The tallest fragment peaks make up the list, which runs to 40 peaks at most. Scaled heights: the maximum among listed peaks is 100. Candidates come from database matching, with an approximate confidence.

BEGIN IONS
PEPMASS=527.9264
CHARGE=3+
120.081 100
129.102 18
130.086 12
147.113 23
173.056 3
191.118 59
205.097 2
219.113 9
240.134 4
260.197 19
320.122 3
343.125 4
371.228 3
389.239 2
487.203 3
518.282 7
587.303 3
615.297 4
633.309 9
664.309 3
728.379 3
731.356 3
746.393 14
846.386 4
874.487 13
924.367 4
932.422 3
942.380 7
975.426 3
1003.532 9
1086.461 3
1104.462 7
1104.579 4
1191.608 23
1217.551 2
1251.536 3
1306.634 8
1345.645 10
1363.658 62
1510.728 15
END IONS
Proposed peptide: AFGN(deam)STEKLDEELK
Certainty: 0.99
Explained intensity: 90%
Protein: Ubiquitin carboxyl-terminal hydrolase 16 (USP16, Q9Y5T5)
Residues: 326-339
Neutral mass: 1580.757 Da
Identified fragments:
| m/z | ion |
|---|---|
| 147.113 | y1 |
| 260.197 | y2 |
| 389.239 | y3 |
| 518.282 | y4 |
| 633.309 | y5 |
| 746.393 | y6 |
| 874.487 | y7 |
| 1003.532 | y8 |
| 1104.579 | y9 |
| 1191.608 | y10 |
| 1306.634 | y11 |
| 1363.658 | y12 |
| 1510.728 | y13 |
| 219.113 | b2 |
| 129.102 | y1-H2O |
| 130.086 | y1-NH3 |
| 371.228 | y3-H2O |
| 615.297 | y5-H2O |
| 728.379 | y6-H2O |
| 587.303 | y10-H2O²⁺ |
| 1345.645 | y12-H2O |
| 191.118 | a2 |
| 173.056 | int(GN(deam)) |
| 205.097 | int(FG) |
| 320.122 | int(FGN(deam)) |
| 487.203 | int(LDEE) |
| 120.081 | Imm-F |

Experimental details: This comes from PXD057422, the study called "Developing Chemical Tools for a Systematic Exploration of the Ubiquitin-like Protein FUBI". The biological source of the sample is Homo sapiens. Sample conditions: strain: HEK293T; material: cell lysate pulldown; extract: neutravidin affinity pulldown. The proteins were cleaved with trypsin. Instrument used: Orbitrap Exploris 480. Peaks come from MaxQuant's processed lists, in which most multiply charged fragments are given as 1+.